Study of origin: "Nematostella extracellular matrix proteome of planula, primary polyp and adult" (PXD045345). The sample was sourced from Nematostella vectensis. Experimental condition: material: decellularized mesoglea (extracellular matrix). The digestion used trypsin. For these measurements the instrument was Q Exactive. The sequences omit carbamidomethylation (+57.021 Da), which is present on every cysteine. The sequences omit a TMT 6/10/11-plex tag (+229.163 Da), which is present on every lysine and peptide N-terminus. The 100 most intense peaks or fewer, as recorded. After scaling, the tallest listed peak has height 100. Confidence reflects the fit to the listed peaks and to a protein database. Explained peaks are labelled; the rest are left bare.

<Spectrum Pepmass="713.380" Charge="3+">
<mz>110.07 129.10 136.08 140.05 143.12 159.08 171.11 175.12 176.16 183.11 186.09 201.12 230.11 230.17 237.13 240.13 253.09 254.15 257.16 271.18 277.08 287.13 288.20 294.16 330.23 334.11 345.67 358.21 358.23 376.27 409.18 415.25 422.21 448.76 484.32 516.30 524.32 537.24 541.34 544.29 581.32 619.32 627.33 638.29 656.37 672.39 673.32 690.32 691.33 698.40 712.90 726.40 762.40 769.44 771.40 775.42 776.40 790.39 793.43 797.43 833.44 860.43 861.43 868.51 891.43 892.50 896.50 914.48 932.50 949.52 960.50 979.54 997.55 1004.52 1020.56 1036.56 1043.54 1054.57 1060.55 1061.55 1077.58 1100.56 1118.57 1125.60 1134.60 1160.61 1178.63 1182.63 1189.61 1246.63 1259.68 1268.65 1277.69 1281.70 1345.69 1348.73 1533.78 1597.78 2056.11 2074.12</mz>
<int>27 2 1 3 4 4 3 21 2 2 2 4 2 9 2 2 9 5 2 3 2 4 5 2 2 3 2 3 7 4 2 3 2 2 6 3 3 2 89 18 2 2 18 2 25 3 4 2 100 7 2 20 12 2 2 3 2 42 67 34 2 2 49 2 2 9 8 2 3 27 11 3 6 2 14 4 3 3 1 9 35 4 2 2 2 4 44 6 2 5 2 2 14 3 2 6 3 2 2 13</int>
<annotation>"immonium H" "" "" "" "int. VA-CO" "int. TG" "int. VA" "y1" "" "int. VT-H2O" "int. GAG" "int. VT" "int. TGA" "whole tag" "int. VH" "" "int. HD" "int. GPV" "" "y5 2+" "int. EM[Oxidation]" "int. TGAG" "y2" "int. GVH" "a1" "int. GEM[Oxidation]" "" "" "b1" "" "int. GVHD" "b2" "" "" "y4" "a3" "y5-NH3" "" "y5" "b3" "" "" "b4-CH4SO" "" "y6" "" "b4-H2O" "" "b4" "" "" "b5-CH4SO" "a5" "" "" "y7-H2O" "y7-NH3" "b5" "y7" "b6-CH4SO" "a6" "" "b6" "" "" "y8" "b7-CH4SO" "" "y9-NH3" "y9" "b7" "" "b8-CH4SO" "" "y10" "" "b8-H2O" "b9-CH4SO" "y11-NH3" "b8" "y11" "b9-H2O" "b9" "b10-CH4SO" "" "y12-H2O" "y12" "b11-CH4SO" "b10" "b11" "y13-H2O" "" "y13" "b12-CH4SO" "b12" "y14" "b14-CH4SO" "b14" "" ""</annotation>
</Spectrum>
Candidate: QGEM[Oxidation]VAVTGAGVHDGPVLR
Match probability: 99%
Elemental formula: C88[13C]4H153N26[15N]O29S; Monoisotopic mass: 2137.1153 Da; Matched intensity: 91%; Source protein: Calcium-transporting ATPase (NEMVEDRAFT_v1g166010, A7S3H9); Residues: 724-742; Organism: Nematostella vectensis; Measured neutral mass: 2137.118 Da